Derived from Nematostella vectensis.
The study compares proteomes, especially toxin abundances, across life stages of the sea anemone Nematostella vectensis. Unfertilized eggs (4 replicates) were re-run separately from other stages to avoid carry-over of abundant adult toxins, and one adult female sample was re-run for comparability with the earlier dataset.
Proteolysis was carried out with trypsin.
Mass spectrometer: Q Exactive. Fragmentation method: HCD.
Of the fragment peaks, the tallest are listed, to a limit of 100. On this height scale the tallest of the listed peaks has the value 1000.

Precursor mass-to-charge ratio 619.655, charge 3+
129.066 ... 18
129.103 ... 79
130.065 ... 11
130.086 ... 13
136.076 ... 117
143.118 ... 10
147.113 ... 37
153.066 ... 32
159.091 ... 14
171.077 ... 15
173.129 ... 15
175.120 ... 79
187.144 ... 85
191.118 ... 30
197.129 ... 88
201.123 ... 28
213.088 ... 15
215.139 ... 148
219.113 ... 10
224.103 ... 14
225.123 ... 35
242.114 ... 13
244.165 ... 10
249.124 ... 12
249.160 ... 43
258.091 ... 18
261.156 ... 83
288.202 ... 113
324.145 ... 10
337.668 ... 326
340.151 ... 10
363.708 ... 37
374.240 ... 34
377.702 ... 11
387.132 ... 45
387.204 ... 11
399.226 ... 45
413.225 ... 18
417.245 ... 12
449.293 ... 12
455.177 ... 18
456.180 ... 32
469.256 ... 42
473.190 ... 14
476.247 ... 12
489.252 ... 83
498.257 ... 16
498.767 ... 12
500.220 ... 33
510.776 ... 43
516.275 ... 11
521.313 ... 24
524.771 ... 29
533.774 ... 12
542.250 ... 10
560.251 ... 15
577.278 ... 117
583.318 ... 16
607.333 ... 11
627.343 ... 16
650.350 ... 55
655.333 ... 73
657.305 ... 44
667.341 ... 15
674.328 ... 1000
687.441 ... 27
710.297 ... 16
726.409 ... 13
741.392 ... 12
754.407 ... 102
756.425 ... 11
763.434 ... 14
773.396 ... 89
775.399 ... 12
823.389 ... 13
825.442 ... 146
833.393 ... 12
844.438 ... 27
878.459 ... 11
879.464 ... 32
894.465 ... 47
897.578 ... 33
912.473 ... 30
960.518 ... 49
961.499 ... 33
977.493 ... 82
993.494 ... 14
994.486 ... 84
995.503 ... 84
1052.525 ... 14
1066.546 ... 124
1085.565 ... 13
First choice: AFIHWVASTAVPC[Carbamidomethyl]EIR
Confidence: very high
Mods: carbamidomethylation on C13 | Chemical formula: C85H129N23O22S | Calculated mass: 1855.9403 Da | Intensity explained: 61% | Bonds covered: 13 of 15 | Protein's organism: Nematostella vectensis | Precursor neutral mass: 1855.943 Da
Annotated peaks: y1 = 175.120, y2 = 288.202, y3 = 417.245, y4 = 577.278, y5 = 674.328, y5^2 = 337.668, y6 = 773.396, y6^2 = 387.204, y7 = 844.438, b2 = 219.113, b4 = 469.256, b5 = 655.333, b6 = 754.407, b6^2 = 377.702, b7 = 825.442, b7^2 = 413.225, b8 = 912.473, y4-NH3 = 560.251, y5-NH3 = 657.305, b8-H2O = 894.465, b9-H2O = 995.503, b9-H2O^2 = 498.257, b10-H2O = 1066.546, b10-H2O^2 = 533.774, b11-H2O^2 = 583.318, a2 = 191.118, a5 = 627.343, a6 = 726.409, int. VP = 197.129, int. PC[Carbamidomethyl] = 258.091, int. HW = 324.145, int. PC[Carbamidomethyl]E = 387.132, int. PC[Carbamidomethyl]EI = 500.220, Imm-W = 159.091